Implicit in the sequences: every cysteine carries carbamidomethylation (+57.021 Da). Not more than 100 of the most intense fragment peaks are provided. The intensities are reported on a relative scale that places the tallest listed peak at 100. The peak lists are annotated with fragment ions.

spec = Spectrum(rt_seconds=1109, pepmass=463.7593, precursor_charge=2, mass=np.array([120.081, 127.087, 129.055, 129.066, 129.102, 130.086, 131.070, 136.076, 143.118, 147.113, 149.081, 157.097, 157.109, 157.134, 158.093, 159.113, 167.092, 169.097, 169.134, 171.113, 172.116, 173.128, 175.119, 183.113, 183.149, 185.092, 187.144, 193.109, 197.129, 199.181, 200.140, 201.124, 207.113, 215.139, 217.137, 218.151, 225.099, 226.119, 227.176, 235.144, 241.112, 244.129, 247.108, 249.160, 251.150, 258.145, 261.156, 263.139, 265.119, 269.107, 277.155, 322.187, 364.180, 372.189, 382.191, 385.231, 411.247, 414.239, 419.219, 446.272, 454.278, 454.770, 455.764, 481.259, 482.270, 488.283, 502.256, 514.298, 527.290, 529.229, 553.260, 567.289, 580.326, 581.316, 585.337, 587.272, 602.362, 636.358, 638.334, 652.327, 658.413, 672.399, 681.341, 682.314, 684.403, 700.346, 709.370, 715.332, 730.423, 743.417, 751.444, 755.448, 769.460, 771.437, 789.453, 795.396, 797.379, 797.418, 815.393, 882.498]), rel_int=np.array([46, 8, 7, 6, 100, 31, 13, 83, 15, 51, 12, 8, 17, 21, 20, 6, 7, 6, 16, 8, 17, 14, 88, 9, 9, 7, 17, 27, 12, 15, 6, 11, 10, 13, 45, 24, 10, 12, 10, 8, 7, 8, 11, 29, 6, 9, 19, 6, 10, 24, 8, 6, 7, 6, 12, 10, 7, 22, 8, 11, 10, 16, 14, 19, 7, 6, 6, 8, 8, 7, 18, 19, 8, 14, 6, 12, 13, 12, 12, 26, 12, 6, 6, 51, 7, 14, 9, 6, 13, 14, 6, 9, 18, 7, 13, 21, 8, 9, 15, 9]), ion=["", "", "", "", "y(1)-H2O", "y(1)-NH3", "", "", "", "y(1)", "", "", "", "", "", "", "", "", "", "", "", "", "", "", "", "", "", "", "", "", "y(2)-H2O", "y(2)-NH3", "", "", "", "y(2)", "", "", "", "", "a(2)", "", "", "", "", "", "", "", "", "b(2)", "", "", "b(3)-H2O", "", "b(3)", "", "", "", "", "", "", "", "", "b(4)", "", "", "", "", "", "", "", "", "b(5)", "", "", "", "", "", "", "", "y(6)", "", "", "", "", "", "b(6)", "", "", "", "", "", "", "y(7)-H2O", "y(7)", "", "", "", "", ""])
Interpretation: HMLVVEAK
Estimated probability: 0.90
Modified residues: none
Chemical formula: C41H71N11O11S
Matched intensity: 22%
Taxon: Homo sapiens
Stretches of unproven order: none

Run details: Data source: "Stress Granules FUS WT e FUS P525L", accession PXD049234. Derived from Homo sapiens. Conditions of this sample: material: stress granule immunoprecipitate; genotype: FUS P525L; treatment: anti-GFP pull-down (GFP-G3BP1); stress: sodium arsenite 0.5 mM. The protein sample was treated with trypsin for digestion. Run on Orbitrap Exploris 480, fragmented with HCD.